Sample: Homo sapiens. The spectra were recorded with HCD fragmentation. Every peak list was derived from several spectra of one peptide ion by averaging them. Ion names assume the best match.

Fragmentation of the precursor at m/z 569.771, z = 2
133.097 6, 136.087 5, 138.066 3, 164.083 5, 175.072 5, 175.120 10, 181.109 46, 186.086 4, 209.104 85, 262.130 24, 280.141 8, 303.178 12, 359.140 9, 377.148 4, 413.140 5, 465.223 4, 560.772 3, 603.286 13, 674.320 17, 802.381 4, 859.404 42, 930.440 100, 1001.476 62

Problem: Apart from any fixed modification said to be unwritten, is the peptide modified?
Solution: No, there is none to report.

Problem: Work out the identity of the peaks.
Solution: {"930.440": "y10", "209.104": "b2", "1001.476": "y11", "181.109": "a2", "859.404": "y9", "262.130": "b3-H2O", "674.320": "y7", "603.286": "y6", "303.178": "y3", "175.120": "y1", "280.141": "b3", "802.381": "y8", "186.086": "internal GQ", "465.223": "b5", "560.772": "parent-H2O++"}

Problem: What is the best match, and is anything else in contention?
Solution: HAAGQAGNEAGR
Confidence in the match: 99%

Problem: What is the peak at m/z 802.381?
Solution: The peak at m/z 802.381 is the ion y8, which here means the last 8 residues (QAGNEAGR), charge 1+.

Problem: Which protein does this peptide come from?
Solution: Suprabasin (SBSN, Q6UWP8), residues 176 to 187.

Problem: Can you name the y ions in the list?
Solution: y1, y3, y6, y7, y8, y9, y10 and y11.

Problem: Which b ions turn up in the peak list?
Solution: b2, b3 and b5.